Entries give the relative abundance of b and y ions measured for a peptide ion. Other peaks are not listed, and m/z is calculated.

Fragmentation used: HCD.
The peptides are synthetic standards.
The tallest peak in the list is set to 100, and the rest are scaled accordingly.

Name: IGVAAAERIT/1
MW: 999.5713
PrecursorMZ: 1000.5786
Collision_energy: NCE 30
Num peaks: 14
171.11 3 b2
270.18 7 b3
341.22 10 b4
389.25 50 y3
412.26 11 b5
483.29 12 b6
518.29 3 y4
589.33 5 y5
612.34 13 b7
660.37 7 y6
731.40 5 y7
768.44 100 b8
830.47 4 y8
881.52 56 b9

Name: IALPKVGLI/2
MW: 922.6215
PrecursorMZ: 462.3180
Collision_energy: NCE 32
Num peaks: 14
132.10 6 y1
185.13 68 b2
245.19 2 y2
298.21 4 b3
302.21 2 y3
313.72 16 y6++
370.26 4 y7++
401.28 6 y4
529.37 8 y5
626.42 100 y6
679.45 3 b7
739.51 22 y7
792.53 2 b8
810.54 15 y8

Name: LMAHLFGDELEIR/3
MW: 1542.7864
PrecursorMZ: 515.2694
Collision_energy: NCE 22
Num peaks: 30
175.12 14 y1
245.13 15 b2
265.67 18 y4++
283.66 3 b5++
288.20 35 y2
330.19 4 y5++
357.19 8 b6++
385.70 2 b7++
387.70 5 y6++
417.25 83 y3
443.22 30 b8++
453.23 10 b4
489.75 5 y8++
507.74 46 b9++
530.33 64 y4
564.28 11 b10++
566.31 12 b5
614.82 5 y10++
628.80 6 b11++
650.34 100 y11++
659.37 21 y5
715.86 79 y12++
770.40 10 b7
774.40 7 y6
831.42 24 y7
885.43 17 b8
978.49 7 y8
1014.47 39 b9
1091.57 6 y9
1127.56 2 b10

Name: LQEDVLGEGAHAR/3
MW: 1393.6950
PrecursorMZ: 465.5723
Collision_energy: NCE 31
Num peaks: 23
175.12 9 y1
192.11 4 y3++
242.15 27 b2
246.16 8 y2
256.14 8 y5++
320.66 3 y6++
349.17 26 y7++
371.19 4 b3
383.21 12 y3
405.71 32 y8++
454.25 7 y4
455.25 11 y9++
486.22 4 b4
511.27 42 y5
512.76 6 y10++
577.28 17 y11++
585.29 7 b5
640.32 17 y6
641.31 9 y12++
697.34 100 y7
810.42 37 y8
909.49 3 y9
1024.52 4 y10

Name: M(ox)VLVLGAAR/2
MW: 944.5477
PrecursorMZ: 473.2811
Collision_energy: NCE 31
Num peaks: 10
175.12 15 y1
246.16 1 y2
247.11 33 b2
360.20 39 b3
374.21 29 y4
459.26 3 b4
487.30 53 y5
586.37 62 y6
699.45 100 y7
798.52 9 y8

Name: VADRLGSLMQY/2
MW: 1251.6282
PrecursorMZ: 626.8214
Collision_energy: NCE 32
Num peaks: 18
171.11 6 b2
182.08 40 y1
286.14 1 b3
310.14 19 y2
350.19 1 b7++
406.73 3 b8++
441.18 3 y3
442.24 11 b4
536.28 1 b10++
555.32 4 b5
612.35 8 b6
699.38 32 b7
812.46 100 b8
943.50 77 b9
967.50 1 y8
1071.56 15 b10
1082.53 5 y9
1153.57 4 y10